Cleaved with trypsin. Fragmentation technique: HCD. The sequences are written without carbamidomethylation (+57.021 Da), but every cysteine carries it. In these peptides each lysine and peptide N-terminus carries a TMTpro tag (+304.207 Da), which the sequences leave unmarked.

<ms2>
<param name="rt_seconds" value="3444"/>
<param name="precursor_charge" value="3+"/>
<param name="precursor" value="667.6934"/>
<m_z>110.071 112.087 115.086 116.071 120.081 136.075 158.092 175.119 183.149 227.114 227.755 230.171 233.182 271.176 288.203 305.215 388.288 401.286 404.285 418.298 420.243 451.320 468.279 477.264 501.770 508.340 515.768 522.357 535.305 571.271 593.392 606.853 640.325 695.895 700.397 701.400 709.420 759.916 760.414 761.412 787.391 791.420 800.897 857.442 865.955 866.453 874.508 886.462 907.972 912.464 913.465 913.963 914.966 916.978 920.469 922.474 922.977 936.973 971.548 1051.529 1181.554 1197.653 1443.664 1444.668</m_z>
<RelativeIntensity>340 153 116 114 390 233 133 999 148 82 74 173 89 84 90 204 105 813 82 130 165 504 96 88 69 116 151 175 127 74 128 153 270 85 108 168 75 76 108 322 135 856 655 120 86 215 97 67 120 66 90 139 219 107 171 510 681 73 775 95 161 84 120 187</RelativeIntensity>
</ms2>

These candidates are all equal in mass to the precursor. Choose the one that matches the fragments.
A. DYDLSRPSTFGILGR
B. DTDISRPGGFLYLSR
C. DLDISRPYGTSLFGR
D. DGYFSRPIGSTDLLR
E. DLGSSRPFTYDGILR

Candidate D. Matches (b and y ions) = 3 for A, 3 for B, 3 for C, 14 for D and 7 for E.

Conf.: almost certain
Annotated peaks: 112.087 (imm(R-NH3)); 120.081 (imm(F)); 136.075 (imm(Y)); 158.092 (y1-NH3); 175.119 (y1); 271.176 (y2-NH3); 288.203 (y2); 305.215 (tag ion); 401.286 (y3); 420.243 (b1); 477.264 (b2); 515.768 (b6++); 571.271 (PIGSTD internal); 640.325 (b3); 761.412 (y7); 787.391 (b4); 791.420 (y14++); 800.897 (b12++); 857.442 (b13++); 874.508 (y8); 971.548 (y9); 1197.653 (y11-NH3)